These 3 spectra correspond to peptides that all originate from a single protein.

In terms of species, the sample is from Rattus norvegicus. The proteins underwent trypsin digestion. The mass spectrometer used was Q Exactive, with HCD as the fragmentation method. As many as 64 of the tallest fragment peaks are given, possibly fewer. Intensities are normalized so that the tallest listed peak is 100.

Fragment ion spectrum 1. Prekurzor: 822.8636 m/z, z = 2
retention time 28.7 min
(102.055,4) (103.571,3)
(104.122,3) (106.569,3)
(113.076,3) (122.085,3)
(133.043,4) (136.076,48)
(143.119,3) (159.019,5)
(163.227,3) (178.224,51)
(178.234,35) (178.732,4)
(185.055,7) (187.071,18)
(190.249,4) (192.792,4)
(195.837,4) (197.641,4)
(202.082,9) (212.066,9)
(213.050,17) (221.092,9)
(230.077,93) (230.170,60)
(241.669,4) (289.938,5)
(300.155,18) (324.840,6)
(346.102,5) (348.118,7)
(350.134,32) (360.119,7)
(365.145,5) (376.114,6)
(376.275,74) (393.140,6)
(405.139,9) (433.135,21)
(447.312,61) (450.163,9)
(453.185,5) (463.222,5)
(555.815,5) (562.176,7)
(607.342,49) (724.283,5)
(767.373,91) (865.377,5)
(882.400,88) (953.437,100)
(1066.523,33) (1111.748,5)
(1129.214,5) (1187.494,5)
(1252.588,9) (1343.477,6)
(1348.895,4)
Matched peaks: y6 953.437, b2 230.077, y4 767.373, y5 882.400, y1 376.275, y2 447.312, cleaved tag 230.170, y3 607.342, immonium Y 136.076, y7 1066.523, int(YGE) 350.134, b4-NH3 433.135, int(GEL) 300.155, int(GE) 187.071, b2-NH3 213.050, y9 1252.588, b2-H2O 212.066, a2 202.082, b4 450.163, int(YG) 221.092, b5-NH3 562.176, b3-NH3 376.114, b3 393.140, y5-NH3 865.377, a3 365.145, immonium C(cam) 133.043, immonium E 102.055
First choice: DNYGELADC[+57.0215]C[+57.0215]AK[+229.1629]
Match probability: 0.99
Alternative assignments: none in contention

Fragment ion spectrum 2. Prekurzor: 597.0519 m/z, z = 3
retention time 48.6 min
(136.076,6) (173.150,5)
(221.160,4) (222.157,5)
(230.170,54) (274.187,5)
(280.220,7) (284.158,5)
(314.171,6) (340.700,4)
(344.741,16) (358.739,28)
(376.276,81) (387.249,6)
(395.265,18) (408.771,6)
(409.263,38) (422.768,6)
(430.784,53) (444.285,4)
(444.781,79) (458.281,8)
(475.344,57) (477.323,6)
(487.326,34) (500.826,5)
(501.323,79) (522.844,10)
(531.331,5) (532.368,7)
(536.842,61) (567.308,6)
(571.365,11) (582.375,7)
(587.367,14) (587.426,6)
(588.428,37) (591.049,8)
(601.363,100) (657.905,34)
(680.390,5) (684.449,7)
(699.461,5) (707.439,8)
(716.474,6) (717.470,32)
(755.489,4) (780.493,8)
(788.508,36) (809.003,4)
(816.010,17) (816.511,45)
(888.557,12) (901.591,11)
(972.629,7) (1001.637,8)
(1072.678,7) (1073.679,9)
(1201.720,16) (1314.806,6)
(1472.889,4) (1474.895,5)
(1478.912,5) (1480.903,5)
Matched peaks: b7++ 601.363, y1 376.276, b5++ 501.323, b4++ 444.781, b6++ 536.842, y2 475.344, cleaved tag 230.170, b3++ 409.263, y3 588.428, y5 788.508, b8++ 657.905, y4 717.470, b2++ 358.739, b7 1201.720, b4 888.557, y6 901.591, y8 1073.679, b5 1001.637, b9++ 707.439, precursor-H2O+++ 591.049, b6 1072.678, y7 972.629, b8 1314.806, int(LAE) 314.171, b1 587.426, b2 716.474, y4-H2O 699.461
First choice: [+229.1629]-K[+229.1629]Q[+0.9840]TALAELVK[+229.1629]
Match probability: 0.99
Alternative assignments: none in contention

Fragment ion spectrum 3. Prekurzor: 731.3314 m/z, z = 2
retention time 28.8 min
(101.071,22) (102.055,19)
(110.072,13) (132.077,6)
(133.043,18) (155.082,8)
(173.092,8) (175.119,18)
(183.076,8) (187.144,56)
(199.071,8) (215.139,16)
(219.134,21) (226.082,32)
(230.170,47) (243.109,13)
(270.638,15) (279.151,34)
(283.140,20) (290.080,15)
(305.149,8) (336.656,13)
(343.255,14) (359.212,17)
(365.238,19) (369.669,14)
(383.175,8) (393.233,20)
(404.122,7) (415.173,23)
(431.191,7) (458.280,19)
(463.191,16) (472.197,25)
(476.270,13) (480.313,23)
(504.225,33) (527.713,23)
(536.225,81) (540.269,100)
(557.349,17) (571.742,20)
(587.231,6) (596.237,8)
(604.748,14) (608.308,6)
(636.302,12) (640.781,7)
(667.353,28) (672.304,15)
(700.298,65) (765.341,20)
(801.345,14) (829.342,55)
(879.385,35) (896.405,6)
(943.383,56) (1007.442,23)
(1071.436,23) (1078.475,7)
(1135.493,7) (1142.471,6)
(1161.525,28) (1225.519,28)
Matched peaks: b2 540.269, b3 700.298, b5 943.383, b4 829.342, cleaved tag 230.170, b5-CH4SO 879.385, b8-H2O 1225.519, b6 1071.436, b6-CH4SO 1007.442, immonium Q 101.071, y2 219.134, b4-CH4SO 765.341, b1 393.233, a1 365.238, immonium E 102.055, immonium C(cam) 133.043, a3 672.304, a4 801.345, b2-CH4SO 476.270, b3-CH4SO 636.302, int(C[+57.0215]EN) 404.122, b7-CH4SO 1078.475, b7 1142.471
First choice: [+229.1629]-YM[+15.9949]C[+57.0215]ENQATIS
Match probability: 0.99
Alternative assignments: none in contention

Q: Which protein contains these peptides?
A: Albumin (Alb, P02770).

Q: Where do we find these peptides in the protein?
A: DNYGELADCCAK (106-117), YMCENQATIS (287-296), KQTALAELVK (549-558).

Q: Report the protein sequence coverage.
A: 32 of 608 residues covered (5%).